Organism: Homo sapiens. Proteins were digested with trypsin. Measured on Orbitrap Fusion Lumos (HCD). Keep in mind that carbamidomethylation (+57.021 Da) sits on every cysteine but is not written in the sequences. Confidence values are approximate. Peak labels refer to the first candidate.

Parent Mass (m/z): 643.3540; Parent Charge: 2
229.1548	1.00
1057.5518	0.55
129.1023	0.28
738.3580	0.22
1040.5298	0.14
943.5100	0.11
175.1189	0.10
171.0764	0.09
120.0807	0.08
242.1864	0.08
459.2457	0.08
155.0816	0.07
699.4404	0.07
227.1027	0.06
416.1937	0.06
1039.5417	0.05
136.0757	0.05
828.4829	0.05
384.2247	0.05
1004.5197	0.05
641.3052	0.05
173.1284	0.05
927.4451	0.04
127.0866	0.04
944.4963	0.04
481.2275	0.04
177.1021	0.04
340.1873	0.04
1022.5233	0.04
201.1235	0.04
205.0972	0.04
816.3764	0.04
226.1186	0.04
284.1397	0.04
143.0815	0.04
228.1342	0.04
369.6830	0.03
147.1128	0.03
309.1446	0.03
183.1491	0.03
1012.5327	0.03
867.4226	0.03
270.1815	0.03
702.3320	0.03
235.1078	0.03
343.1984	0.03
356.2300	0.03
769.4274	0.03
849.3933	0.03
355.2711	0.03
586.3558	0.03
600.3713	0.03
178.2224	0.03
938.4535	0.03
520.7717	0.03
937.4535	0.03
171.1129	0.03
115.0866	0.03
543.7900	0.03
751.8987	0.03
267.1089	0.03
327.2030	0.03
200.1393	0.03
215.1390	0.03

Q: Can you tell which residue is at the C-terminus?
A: Leucine or isoleucine (L/I)

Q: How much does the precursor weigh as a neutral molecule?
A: The expression (m/z − 1.00728) × 2 evaluates to 1284.693 Da.

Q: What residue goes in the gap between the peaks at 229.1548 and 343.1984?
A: The two peaks differ by 114.0436; this matches asparagine (N), residue mass 114.0429.

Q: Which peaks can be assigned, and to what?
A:
y2 +PL 229.1548
y3 +N 343.1984
b2 +IK 242.1864
b3 +I 355.2711
b6 +GST 600.3713
b7 +V 699.4404
b8 +E 828.4829
b9 +D 943.5100
b10 +N 1057.5518
b10-H2O 1039.5417
b10-NH3 1040.5298
b10-NH3^2 520.7717
IG internal 171.1129
TV-CO internal 173.1284
TV internal 201.1235

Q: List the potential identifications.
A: IKIGSTVEDNPL [0.99]

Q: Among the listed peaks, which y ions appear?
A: y2 and y3.

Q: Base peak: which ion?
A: Identity of m/z 229.1548: y2 - the last 2 residues (PL), charge 1+.

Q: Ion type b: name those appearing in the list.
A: b2, b3, b6, b7, b8, b9 and b10.

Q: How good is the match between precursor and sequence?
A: The calculated m/z comes out at 643.3535, for an error of +0.7 ppm.